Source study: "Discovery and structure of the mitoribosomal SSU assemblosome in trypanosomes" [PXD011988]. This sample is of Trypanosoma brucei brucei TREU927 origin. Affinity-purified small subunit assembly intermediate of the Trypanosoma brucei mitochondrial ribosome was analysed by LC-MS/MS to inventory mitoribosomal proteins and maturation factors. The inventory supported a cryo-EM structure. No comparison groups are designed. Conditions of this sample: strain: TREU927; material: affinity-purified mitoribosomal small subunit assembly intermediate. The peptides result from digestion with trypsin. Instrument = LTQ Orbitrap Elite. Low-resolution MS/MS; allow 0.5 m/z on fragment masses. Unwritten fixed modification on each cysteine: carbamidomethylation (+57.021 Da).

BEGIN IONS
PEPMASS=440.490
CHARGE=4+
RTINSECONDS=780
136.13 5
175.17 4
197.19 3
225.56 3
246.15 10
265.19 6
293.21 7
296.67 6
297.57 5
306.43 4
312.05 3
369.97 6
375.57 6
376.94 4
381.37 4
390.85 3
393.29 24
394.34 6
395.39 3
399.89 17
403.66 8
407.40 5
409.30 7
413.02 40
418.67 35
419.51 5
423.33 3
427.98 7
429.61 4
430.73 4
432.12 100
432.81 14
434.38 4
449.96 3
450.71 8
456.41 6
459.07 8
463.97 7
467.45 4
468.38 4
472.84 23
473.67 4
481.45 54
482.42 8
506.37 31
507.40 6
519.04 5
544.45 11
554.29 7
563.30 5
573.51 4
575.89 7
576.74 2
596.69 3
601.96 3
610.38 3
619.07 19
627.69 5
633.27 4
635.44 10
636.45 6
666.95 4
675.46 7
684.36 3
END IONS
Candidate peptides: {"KRLPNNTHYELFAR": "almost certain, 99%"}
Mods: none; Calculated mass: 1757.9325 Da; Share of listed intensity explained: 40%; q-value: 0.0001; Protein match: Uncharacterized protein (Tb03.27F10.720, Q57WW0); Taxon: Trypanosoma brucei
Fragment ions: 136.13 (immonium Y), 175.17 (y1+), 246.15 (y2+), 393.29 (y3+), 394.34 (y3+ isotope), 399.89 (y6++), 413.02 (b7++), 418.67 (b10+++), 481.45 (b8++), 506.37 (y4+), 507.40 (y4+ isotope), 544.45 (y13+++), 635.44 (y5+)